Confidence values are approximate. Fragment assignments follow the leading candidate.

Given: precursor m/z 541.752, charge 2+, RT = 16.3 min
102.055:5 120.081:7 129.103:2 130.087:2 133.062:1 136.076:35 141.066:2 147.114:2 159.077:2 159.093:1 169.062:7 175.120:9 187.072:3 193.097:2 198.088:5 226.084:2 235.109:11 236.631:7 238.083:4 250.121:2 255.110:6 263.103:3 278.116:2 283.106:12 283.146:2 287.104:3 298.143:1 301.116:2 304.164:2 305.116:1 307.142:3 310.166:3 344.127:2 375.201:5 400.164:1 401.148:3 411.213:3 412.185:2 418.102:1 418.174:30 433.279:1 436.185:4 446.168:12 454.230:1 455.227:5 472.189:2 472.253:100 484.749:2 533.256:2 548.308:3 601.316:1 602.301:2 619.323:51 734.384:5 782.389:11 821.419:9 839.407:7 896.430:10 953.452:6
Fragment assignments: a1 = 102.055, F immonium = 120.081, Y immonium = 136.076, a2 = 159.077, b2-18 = 169.062, y1 = 175.120, b2 = 187.072, b3-18 = 226.084, int GGY = 278.116, b4-18 = 283.106, int PAE = 298.143, b4 = 301.116, y2 = 304.164, y5(2+) = 310.166, y3 = 375.201, b5-18 = 446.168, y4-17 = 455.227, y4 = 472.253, y5-18 = 601.316, y5-17 = 602.301, y5 = 619.323, y6 = 782.389, y7 = 839.407, y8 = 896.430, y9 = 953.452
Hits:
* EGGGYFPAER (very strong, 99%)
Chemical formula: C48H67N13O16
Explained intensity: 70%
Bond coverage: 9 of 9
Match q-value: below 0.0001
From protein: CRISPR type III-associated RAMP protein Cmr6 (DEACI_0428, A0A8S0X0X0)
Protein positions: 125-134
Neutral mass: 1081.489 Da
Order not fixed by the main ion series: none
Probable co-eluting peptide: DFSWDKSAK (2+), giving y1 = 147.114, b2 = 263.103, y4 = 433.279, y5 = 548.308, y6 = 734.384, y7 = 821.419

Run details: The sample comes from Acididesulfobacillus acetoxydans. Conditions of this sample: strain: DSM 29876; material: cells; medium: anoxic basal medium with glycerol and yeast extract; time: mid-exponential phase; treatment: sulfate as electron acceptor (20 mM sulfate). enzyme=trypsin. Tandem mass spectra were obtained on Orbitrap Exploris 480 by means of HCD fragmentation.